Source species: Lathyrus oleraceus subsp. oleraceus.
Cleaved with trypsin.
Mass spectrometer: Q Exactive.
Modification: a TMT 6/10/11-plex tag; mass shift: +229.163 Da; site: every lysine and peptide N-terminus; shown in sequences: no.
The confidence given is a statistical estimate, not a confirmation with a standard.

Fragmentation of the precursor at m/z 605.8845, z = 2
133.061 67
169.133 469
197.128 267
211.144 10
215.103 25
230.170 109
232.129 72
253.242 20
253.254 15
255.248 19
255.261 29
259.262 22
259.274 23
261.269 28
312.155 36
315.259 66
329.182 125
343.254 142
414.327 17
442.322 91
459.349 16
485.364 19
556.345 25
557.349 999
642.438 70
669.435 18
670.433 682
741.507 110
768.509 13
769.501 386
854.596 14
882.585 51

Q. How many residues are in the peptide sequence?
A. The peptide is 9 residues long.

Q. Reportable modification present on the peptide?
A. Modifications to report: none.

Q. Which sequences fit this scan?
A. LVDLVIPVN - 0.99

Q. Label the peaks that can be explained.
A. 133.061 (y1), 169.133 (internal PV-CO), 197.128 (internal PV), 211.144 (internal IP), 215.103 (y2-NH3), 230.170 (tag ion), 232.129 (y2), 312.155 (y3-NH3), 315.259 (a1), 329.182 (y3), 343.254 (b1), 414.327 (a2), 442.322 (b2), 557.349 (b3), 642.438 (a4), 670.433 (b4), 741.507 (a5), 769.501 (b5), 854.596 (a6), 882.585 (b6)